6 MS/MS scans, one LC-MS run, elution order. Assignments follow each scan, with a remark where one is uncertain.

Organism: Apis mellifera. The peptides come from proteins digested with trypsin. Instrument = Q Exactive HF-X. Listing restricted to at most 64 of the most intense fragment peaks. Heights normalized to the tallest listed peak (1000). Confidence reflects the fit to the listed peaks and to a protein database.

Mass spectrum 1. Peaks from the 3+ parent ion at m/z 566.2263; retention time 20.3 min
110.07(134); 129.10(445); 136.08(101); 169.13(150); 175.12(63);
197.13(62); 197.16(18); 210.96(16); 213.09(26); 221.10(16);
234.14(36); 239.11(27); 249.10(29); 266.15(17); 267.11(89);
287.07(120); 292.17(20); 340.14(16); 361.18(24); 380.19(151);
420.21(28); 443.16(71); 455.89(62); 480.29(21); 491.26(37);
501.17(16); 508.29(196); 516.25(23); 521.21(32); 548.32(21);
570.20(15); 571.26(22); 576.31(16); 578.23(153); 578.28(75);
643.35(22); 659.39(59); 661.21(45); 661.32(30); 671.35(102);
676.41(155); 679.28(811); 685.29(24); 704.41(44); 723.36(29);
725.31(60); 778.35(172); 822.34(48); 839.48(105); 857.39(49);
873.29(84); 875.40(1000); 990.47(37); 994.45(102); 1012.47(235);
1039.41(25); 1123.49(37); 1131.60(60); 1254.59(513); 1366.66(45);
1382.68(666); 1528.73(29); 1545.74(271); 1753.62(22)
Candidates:
1. THDM(ox)C(cam)PDVM(ox)SAGESK, 0.40
Explained peaks: 129.10 y1-H2O; 110.07 Imm-H; 873.29 b7; 578.28 y6; 725.31 y7; 661.21 b5; 234.14 y2; 661.32 y7-CH4SO; 420.21 y4; 239.11 b2; 221.10 b2-H2O; 501.17 b4

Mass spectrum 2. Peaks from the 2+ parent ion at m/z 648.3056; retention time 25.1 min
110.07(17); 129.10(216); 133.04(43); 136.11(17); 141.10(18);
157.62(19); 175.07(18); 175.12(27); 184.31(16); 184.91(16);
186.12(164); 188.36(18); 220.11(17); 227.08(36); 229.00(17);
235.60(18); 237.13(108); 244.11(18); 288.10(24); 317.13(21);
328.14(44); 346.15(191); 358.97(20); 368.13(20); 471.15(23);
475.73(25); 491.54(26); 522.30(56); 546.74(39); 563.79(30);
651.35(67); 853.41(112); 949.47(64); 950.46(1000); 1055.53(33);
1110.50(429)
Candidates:
1. GKC(cam)PSN(deam)EIFSR, 0.98
Chemical formula: C54H86N16O19S
Monoisotopic mass: 1294.5976 Da
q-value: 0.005
Protein match: Allergen Api m 6.03 / Api m 6.04 (P83563)
Explained peaks: 950.46 y8; 1110.50 y9; 346.15 b3; 186.12 b2; 853.41 y7; 651.35 y5; 522.30 y4; 328.14 b3-H2O; 133.04 Imm-C(cam); 546.74 y9-H2O(2+); 175.12 y1; 475.73 y8(2+)

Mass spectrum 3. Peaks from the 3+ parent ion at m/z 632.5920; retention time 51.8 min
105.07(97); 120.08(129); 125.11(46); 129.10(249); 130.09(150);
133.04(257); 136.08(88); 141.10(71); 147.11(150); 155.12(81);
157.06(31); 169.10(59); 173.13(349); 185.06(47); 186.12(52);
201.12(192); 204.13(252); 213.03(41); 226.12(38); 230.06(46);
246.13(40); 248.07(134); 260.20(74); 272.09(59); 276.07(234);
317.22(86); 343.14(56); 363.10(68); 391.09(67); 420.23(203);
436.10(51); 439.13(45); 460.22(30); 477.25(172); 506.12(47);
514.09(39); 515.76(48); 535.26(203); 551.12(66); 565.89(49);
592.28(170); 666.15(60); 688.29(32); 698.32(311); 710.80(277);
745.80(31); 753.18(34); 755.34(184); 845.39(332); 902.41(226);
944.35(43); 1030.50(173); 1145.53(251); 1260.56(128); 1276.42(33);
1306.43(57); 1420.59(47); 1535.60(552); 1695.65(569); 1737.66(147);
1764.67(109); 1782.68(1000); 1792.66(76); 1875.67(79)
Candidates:
1. LSC(cam)DC(cam)DDK(cam)FYDC(cam)LK, 0.40
2. LSC(cam)DC(cam)DDKFYD(cam)C(cam)LK, 0.25
Too few site-determining ions to place the modification firmly.
Explained peaks (first sequence): 1782.68 y13; 1695.65 y12; 1535.60 y11; 173.13 a2; 845.39 y6; 698.32 y5; 710.80 y10(2+); 133.04 Imm-C(cam); 1145.53 y8; 129.10 y1-H2O; 276.07 int. C(cam)D; 420.23 y3; 535.26 y4; 201.12 b2; 1030.50 y7; 130.09 y1-NH3; 147.11 y1; 248.07 int. SC(cam); 120.08 Imm-F; 1260.56 y9; 1764.67 y13-H2O; 136.08 Imm-Y; 260.20 y2; 363.10 int. SC(cam)D; 391.09 int. DC(cam)D; 551.12 int. C(cam)DC(cam)D; 343.14 b3-H2O; 436.10 int. C(cam)DC(cam); 565.89 y12(3+); 515.76 y7(2+); 1420.59 y10; 506.12 int. DC(cam)DD; 230.06 int. SC(cam)-H2O; 439.13 int. YDC(cam)

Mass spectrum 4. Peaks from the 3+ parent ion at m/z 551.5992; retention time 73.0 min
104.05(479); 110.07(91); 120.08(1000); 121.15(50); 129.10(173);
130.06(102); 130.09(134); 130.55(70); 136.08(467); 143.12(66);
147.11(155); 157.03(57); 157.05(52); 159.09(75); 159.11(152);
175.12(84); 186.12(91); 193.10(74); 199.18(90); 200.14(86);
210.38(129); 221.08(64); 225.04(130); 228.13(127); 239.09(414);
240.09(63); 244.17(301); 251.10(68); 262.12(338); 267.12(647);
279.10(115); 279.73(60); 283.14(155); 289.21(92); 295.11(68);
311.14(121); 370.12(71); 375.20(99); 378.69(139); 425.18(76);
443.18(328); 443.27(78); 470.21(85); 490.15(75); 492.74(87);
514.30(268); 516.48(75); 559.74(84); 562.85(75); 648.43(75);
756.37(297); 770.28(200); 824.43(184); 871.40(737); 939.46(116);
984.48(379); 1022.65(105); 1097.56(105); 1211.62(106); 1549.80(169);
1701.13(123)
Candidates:
1. MYFNLIDTK(cam)C(cam)YK, 0.75
Explained peaks: 120.08 Imm-F; 871.40 y6; 267.12 a2; 104.05 Imm-M; 136.08 Imm-Y; 984.48 y7; 262.12 int. FN; 756.37 y5; 129.10 y1-H2O; 147.11 y1; 283.14 int. YF-CO; 378.69 y5(2+); 130.09 y1-NH3; 228.13 int. NL; 311.14 int. YF; 1211.62 y9; 1097.56 y8; 375.20 int. FNL; 492.74 y7(2+); 200.14 int. NL-CO; 470.21 y3; 425.18 int. YFN; 295.11 b2

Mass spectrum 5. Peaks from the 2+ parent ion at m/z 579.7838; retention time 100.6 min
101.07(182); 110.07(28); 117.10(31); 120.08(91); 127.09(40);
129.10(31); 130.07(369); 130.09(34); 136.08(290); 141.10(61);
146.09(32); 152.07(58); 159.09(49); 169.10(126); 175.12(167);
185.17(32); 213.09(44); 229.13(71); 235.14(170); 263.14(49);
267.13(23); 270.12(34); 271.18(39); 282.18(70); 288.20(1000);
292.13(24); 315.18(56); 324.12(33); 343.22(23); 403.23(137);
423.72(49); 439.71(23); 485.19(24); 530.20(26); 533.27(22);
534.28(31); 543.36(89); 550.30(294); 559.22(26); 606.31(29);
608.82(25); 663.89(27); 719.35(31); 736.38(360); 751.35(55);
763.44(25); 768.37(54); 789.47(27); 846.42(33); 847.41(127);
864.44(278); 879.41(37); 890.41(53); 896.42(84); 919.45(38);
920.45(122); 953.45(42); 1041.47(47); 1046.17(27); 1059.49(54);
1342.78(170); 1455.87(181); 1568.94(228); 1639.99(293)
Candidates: unidentified

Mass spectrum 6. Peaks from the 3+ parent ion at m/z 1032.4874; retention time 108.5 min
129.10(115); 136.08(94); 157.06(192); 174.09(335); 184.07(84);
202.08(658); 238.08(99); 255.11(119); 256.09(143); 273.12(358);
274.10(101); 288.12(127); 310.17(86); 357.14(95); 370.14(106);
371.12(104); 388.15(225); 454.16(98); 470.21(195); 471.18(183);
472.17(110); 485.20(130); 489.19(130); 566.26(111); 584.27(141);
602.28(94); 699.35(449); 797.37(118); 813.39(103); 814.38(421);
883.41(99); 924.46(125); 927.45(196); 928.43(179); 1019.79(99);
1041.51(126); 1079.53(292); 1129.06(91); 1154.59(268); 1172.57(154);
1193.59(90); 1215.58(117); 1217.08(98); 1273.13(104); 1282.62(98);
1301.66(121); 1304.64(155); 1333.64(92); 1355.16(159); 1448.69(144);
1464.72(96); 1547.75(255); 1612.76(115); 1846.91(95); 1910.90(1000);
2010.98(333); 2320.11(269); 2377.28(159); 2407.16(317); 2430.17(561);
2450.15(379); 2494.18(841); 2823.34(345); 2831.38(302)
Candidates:
1. NSADTISSYFVGK(glut)M(ox)YFNLIDTKC(cam)YK, 0.85
Chemical formula: C139H207N31O45S2
Monoisotopic mass: 3094.4304 Da
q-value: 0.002
Explained peaks: 1910.90 y14; 2494.18 y19; 202.08 b2; 2430.17 y19-CH4SO; 699.35 y5; 814.38 y6; 273.12 b3; 2823.34 y22; 174.09 a2; 2407.16 y18; 2320.11 y17; 1154.59 y9; 1547.75 y12-CH4SO; 388.15 b4; 927.45 y7; 470.21 y3; 471.18 b5-H2O; 256.09 b3-NH3; 584.27 b6-H2O; 489.19 b5; 485.20 int. SSYF; 288.12 int. ADT; 1301.66 y10; 255.11 b3-H2O; 797.37 y12-H2O(2+); 129.10 y1-H2O; 472.17 b5-NH3; 370.14 b4-H2O; 371.12 b4-NH3; 274.10 int. SAD; 1464.72 y11; 1846.91 y14-CH4SO; 602.28 b6; 136.08 Imm-Y; 310.17 y2; 184.07 b2-H2O